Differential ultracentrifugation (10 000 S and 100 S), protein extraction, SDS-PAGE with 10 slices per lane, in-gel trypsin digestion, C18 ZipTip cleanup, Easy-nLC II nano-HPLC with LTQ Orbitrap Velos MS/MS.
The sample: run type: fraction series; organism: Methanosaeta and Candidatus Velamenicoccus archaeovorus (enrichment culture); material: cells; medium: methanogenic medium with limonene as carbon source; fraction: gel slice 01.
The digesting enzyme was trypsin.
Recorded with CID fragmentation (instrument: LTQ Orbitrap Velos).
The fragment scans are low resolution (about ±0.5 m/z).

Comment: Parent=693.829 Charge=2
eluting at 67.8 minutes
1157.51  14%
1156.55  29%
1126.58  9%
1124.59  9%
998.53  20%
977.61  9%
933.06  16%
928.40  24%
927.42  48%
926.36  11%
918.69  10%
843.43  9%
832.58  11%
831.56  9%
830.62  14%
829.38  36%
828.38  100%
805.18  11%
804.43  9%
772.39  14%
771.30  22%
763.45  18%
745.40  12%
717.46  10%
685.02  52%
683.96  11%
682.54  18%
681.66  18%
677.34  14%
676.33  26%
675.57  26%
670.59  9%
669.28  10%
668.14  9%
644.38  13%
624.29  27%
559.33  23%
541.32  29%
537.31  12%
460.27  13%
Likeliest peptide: VMGTAVGFSFFSH 99%
Modifications: none
Chemical formula: C65H91N15O17S
Explained intensity: 66%
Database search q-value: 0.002
Measured neutral mass: 1385.643 Da
Residues whose order the peaks leave open: G3-T4, F10-H13
Ions assigned:
1157.51  14% <y11 iso1>
1156.55  29% <y11>
1126.58  9% <b11-H2O>
1124.59  9% <none>
998.53  20% <y9>
977.61  9% <none>
933.06  16% <none>
928.40  24% <y8 iso1>
927.42  48% <y8>
926.36  11% <none>
918.69  10% <none>
843.43  9% <none>
832.58  11% <none>
831.56  9% <none>
830.62  14% <none>
829.38  36% <y7 iso1>
828.38  100% <y7>
805.18  11% <none>
804.43  9% <none>
772.39  14% <y6 iso1>
771.30  22% <y6>
763.45  18% <b8>
745.40  12% <b8-H2O>
717.46  10% <none>
685.02  52% <parent-H2O++>
683.96  11% <none>
682.54  18% <none>
681.66  18% <none>
677.34  14% <none>
676.33  26% <none>
675.57  26% <none>
670.59  9% <none>
669.28  10% <none>
668.14  9% <none>
644.38  13% <y12++>
624.29  27% <y5>
559.33  23% <b6>
541.32  29% <b6-H2O>
537.31  12% <y4>
460.27  13% <b5>